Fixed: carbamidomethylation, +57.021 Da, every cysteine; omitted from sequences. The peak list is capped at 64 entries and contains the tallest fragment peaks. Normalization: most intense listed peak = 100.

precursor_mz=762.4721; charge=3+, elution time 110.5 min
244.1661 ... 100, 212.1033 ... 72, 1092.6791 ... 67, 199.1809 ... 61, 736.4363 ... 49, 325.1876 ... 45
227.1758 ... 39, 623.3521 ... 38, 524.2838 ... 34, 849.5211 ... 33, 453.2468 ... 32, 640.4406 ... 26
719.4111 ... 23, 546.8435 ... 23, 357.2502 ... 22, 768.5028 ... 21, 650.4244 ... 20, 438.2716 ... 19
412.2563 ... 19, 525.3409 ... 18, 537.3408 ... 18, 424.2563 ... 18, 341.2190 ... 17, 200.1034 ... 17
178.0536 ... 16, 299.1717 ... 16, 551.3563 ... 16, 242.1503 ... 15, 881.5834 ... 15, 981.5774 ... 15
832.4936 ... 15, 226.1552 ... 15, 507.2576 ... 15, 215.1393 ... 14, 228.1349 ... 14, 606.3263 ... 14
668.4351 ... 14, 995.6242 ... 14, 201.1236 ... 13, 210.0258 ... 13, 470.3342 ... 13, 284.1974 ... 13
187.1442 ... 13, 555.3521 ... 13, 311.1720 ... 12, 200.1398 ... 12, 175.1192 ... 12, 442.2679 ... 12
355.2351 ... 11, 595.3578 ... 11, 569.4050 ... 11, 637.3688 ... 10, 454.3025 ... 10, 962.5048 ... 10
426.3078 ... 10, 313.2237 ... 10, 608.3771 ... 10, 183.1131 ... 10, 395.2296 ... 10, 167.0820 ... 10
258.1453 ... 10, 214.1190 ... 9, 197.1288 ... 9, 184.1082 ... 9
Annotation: 175.1192 -> y1 | 1092.6791 -> y10 | 546.8435 -> y10++ | 228.1349 -> b3 | 981.5774 -> b12 | 200.1398 -> a3
Best candidate: GGLGLGVVGLASLVRPAAAPRVVR
P(correct): 0.30
Observed mass: 2284.394 Da

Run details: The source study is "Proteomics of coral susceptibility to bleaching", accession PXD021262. Experimental condition: organism: Montipora capitata; material: coral tissue and skeletal matrix. Proteolysis was carried out with trypsin. How were the spectra acquired? On Q Exactive, using HCD.